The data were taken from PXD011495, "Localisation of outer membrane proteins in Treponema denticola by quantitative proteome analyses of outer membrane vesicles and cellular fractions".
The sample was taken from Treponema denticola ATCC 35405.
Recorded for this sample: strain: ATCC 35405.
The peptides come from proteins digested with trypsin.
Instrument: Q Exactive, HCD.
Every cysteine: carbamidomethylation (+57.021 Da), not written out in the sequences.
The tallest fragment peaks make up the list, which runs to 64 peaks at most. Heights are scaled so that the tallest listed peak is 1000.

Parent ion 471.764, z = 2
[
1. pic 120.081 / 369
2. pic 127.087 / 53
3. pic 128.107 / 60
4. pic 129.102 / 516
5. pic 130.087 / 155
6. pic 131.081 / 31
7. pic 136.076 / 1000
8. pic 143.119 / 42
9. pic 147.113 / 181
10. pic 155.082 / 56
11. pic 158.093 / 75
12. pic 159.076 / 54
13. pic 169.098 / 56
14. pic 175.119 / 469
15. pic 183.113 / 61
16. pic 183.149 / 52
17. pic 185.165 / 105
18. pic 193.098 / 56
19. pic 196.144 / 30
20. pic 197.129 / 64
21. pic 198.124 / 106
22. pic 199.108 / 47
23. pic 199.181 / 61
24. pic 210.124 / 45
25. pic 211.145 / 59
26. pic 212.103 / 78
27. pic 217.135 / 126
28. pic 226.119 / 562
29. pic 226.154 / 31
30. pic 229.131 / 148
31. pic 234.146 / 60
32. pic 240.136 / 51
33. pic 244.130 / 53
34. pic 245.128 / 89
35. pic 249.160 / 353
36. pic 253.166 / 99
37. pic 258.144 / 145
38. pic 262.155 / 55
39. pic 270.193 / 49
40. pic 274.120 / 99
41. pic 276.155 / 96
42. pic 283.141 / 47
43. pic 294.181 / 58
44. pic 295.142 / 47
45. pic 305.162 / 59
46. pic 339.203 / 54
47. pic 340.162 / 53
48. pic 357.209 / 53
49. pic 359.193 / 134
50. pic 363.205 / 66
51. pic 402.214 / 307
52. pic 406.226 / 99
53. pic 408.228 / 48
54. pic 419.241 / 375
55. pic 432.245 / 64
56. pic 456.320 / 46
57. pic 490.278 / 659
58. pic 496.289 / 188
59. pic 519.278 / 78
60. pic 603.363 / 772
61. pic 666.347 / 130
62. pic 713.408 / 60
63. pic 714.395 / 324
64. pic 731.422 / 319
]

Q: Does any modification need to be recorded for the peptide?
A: No modification to report.

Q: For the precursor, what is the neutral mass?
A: 941.513 Da, i.e. (m/z − 1.00728) × 2.

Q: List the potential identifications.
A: GGPQLAPFR, 0.99

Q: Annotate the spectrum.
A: 175.119 y1; 419.241 y3; 490.278 y4; 603.363 y5; 731.422 y6; 212.103 b3; 340.162 b4; 158.093 y1-NH3; 305.162 y2-NH3; 402.214 y3-NH3; 714.395 y6-NH3; 406.226 y7-NH3++; 283.141 int. GPQ; 339.203 int. PQL; 120.081 imm F

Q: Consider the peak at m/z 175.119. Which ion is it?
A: The peak at m/z 175.119 comes from y1, that is, the last residue (R), charge 1+.

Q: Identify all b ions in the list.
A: b3 and b4.